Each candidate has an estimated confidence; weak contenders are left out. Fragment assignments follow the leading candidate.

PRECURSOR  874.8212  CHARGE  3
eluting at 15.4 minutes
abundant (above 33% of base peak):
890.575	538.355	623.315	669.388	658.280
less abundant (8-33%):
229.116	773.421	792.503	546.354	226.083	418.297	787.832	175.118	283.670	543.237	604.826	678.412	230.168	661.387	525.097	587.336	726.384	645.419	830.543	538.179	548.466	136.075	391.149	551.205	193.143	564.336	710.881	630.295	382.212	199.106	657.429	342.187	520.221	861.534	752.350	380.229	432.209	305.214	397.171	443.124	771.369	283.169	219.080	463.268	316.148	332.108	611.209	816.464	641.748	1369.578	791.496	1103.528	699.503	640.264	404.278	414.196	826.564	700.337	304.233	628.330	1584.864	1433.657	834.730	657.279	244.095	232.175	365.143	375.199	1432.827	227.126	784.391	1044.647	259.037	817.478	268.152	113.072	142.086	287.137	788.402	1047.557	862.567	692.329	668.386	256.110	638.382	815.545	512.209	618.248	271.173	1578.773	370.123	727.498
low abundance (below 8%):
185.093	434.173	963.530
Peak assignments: 538.36 y2, 669.39 y3, 816.46 y4, 963.53 y5, 418.30 b1, 678.41 b3, 791.50 b4, 890.58 b5, 1432.83 b10, 305.21 tag ion
Possible sequences: {"[TMTpro]-LM[Oxidation]IIVPTDTQNIFFMSK[TMTpro]": "99%"}
PTMs: a TMTpro tag on the N-terminus, oxidation on M2 and a TMTpro tag on K17; Formula: C108[13C]14H198N22[15N]4O32S2; Calculated monoisotopic mass: 2621.4458 Da; Share of listed intensity explained: 19%; Bond coverage: 9 of 16; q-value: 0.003; Source protein: Alpha-1-antichymotrypsin (SERPINA3, P01011); Protein's organism: Homo sapiens; Cleavage: one end was not made by the enzyme; Order taken from the database: M2-I3, P6-Q10, N11-I12, S16-K17

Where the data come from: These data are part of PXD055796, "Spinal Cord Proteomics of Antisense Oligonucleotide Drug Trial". Organism of origin: Homo sapiens. Experimental condition: run type: fraction series; material: spinal cord tissue; extract: high-pH reversed-phase peptide fraction; fraction: 43. The proteins were cleaved with trypsin. How were the spectra acquired? On Orbitrap Astral, using HCD.